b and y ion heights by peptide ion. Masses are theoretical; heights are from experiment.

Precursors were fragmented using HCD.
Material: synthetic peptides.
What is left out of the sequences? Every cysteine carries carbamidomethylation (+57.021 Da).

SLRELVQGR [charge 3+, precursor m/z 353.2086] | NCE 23
[175.119] 4 <y1>
[180.603] 4 <y3++>
[201.123] 3 <b2>
[230.137] 4 <y4++>
[232.140] 20 <y2>
[243.637] 3 <b4++>
[286.679] 11 <y5++>
[300.179] 11 <b5++>
[349.713] 3 <b6++>
[357.224] 3 <b3>
[360.199] 100 <y3>
[429.251] 22 <y7++>
[459.267] 18 <y4>
[485.793] 6 <y8++>
[486.267] 11 <b4>
[572.352] 2 <y5>
[599.351] 71 <b5>
[698.420] 13 <b6>

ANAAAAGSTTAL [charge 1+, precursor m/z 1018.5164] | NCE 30
[186.087] 26 <b2>
[257.124] 83 <b3>
[328.162] 100 <b4>
[399.199] 99 <b5>
[470.236] 55 <b6>
[527.257] 33 <b7>
[614.289] 25 <b8>
[620.325] 20 <y7>
[715.337] 25 <b9>

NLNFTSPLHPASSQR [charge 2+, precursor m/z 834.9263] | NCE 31
[175.119] 6 <y1>
[228.134] 34 <b2>
[303.178] 1 <y2>
[342.177] 18 <b3>
[390.210] 4 <y3>
[391.699] 4 <y7++>
[477.242] 4 <y4>
[489.246] 11 <b4>
[496.767] 10 <y9++>
[540.283] 10 <y10++>
[548.279] 3 <y5>
[590.293] 4 <b5>
[590.807] 3 <y11++>
[645.331] 100 <y6>
[664.341] 10 <y12++>
[677.325] 2 <b6>
[721.363] 21 <y13++>
[774.378] 2 <b7>
[777.905] 4 <y14++>
[782.390] 23 <y7>
[895.474] 4 <y8>
[992.527] 73 <y9>
[1024.521] 14 <b9>
[1079.559] 43 <y10>
[1180.607] 35 <y11>
[1327.675] 16 <y12>
[1441.718] 11 <y13>

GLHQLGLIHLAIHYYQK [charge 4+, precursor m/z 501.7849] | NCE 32
[147.113] 30 <y1>
[171.113] 9 <b2>
[275.171] 22 <y2>
[301.153] 5 <y4++>
[303.672] 2 <b6++>
[308.172] 47 <b3>
[360.214] 2 <b7++>
[369.682] 27 <y5++>
[391.545] 74 <y9+++>
[426.224] 8 <y6++>
[429.240] 14 <y10+++>
[436.230] 33 <b4>
[438.235] 47 <y3>
[461.743] 19 <y7++>
[466.935] 2 <y11+++>
[468.614] 15 <b13+++>
[485.285] 38 <b9++>
[485.942] 13 <y12+++>
[518.285] 49 <y8++>
[522.968] 6 <b14+++>
[523.636] 10 <y13+++>
[541.827] 27 <b10++>
[549.314] 51 <b5>
[577.346] 64 <b11++>
[586.814] 100 <y9++>
[601.298] 71 <y4>
[606.336] 54 <b6>
[612.009] 23 <y15+++>
[620.009] 4 <b16+++>
[633.888] 23 <b12++>
[643.356] 18 <y10++>
[699.898] 7 <y11++>
[702.417] 28 <b13++>
[719.420] 72 <b7>
[728.409] 18 <y12++>
[738.357] 28 <y5>
[783.949] 4 <b14++>
[784.951] 8 <y13++>
[832.504] 25 <b8>
[848.980] 2 <y14++>
[851.441] 14 <y6>
[922.478] 36 <y7>
[969.563] 2 <b9>
[1035.562] 22 <y8>
[1153.684] 2 <b11>
[1172.621] 5 <y9>
[1266.768] 4 <b12>

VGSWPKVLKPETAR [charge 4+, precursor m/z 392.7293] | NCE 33
[157.097] 3 <b2>
[175.119] 10 <y1>
[246.156] 2 <y2>
[287.153] 41 <y5++>
[328.182] 3 <b6++>
[347.204] 20 <y3>
[351.201] 5 <y6++>
[380.236] 13 <y10+++>
[407.743] 2 <y7++>
[442.263] 4 <y11+++>
[457.277] 10 <y8++>
[471.273] 2 <y12+++>
[476.246] 20 <y4>
[490.281] 7 <y13+++>
[521.324] 15 <y9++>
[569.851] 48 <y10++>
[573.299] 100 <y5>
[655.356] 8 <b6>
[662.890] 4 <y11++>
[701.394] 17 <y6>
[814.478] 22 <y7>
[913.547] 18 <y8>
[1041.641] 2 <y9>

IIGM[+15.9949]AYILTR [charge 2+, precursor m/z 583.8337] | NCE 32
[175.119] 7 <y1>
[227.175] 21 <b2>
[276.167] 8 <y2>
[284.197] 15 <b3>
[389.251] 17 <y3>
[431.232] 3 <b4>
[442.239] 4 <y7++>
[470.750] 1 <y8++>
[502.335] 20 <y4>
[527.292] 4 <y9++>
[665.398] 30 <y5>
[736.435] 48 <y6>
[883.471] 7 <y7>
[940.492] 100 <y8>
[1053.576] 9 <y9>

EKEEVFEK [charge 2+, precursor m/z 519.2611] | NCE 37
[147.113] 100 <y1>
[258.145] 85 <b2>
[276.155] 60 <y2>
[387.187] 53 <b3>
[423.224] 47 <y3>
[522.292] 26 <y4>
[615.298] 15 <b5>
[651.335] 25 <y5>
[762.367] 17 <b6>
[780.377] 55 <y6>

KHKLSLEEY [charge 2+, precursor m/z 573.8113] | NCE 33
[182.081] 100 <y1>
[266.161] 56 <b2>
[311.124] 16 <y2>
[354.232] 9 <b6++>
[394.256] 9 <b3>
[418.753] 40 <b7++>
[440.166] 4 <y3>
[483.274] 77 <b8++>
[507.340] 16 <b4>
[509.764] 22 <y8++>
[594.372] 13 <b5>
[707.456] 22 <b6>
[836.499] 57 <b7>
[881.461] 35 <y7>
[965.541] 40 <b8>
[1018.520] 48 <y8>